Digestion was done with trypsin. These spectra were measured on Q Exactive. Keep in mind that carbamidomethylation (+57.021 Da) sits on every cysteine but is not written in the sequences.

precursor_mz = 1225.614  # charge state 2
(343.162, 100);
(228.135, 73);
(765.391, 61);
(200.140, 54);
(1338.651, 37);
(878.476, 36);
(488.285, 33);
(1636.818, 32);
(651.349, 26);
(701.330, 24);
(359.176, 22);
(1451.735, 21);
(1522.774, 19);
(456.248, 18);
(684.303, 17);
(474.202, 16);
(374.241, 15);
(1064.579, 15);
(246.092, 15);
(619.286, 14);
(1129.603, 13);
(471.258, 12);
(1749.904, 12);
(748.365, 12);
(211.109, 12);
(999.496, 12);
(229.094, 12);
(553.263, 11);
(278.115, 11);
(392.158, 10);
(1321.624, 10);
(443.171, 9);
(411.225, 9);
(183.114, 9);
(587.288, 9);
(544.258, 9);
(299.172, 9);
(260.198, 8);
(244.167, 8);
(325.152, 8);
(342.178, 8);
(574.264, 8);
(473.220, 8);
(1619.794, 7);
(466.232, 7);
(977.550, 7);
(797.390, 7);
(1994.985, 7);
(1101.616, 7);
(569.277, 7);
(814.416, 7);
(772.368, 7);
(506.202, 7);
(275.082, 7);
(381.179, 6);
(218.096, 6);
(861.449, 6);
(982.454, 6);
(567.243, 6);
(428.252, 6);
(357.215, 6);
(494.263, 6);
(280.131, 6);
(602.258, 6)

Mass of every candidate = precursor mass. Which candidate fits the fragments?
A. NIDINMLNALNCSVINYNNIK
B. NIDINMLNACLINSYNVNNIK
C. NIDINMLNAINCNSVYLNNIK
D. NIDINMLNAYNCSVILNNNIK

Option A: NIDINMLNALNCSVINYNNIK. Matched b and y ions stand at 20 for A, 14 for B, 16 for C and 14 for D.

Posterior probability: 99%
Peak identities: {"b3": 343.162, "b2": 228.135, "y6": 765.391, "a2": 200.140, "y11": 1338.651, "y7": 878.476, "y4": 488.285, "y14": 1636.818, "y5": 651.349, "b6": 701.330, "INM internal": 359.176, "y12": 1451.735, "y13": 1522.774, "b4": 456.248, "b6-NH3": 684.303, "DINM internal": 474.202, "y3": 374.241, "y9": 1064.579, "NM internal": 246.092, "y4-NH3": 471.258, "y15": 1749.904, "y6-NH3": 748.365, "b2-NH3": 211.109, "b9": 999.496, "NN internal": 229.094, "b5-NH3": 553.263, "NY internal": 278.115, "NYN internal": 392.158, "y11-NH3": 1321.624, "LNA internal": 299.172, "y2": 260.198, "b3-H2O": 325.152, "NNI internal": 342.178, "NMLN internal": 473.220, "y14-NH3": 1619.794, "y8": 977.550, "b7-NH3": 797.390, "y17": 1994.985, "b7": 814.416, "NYNN internal": 506.202, "NC internal": 275.082, "NM-CO internal": 218.096, "y7-NH3": 861.449, "a4": 428.252, "y3-NH3": 357.215}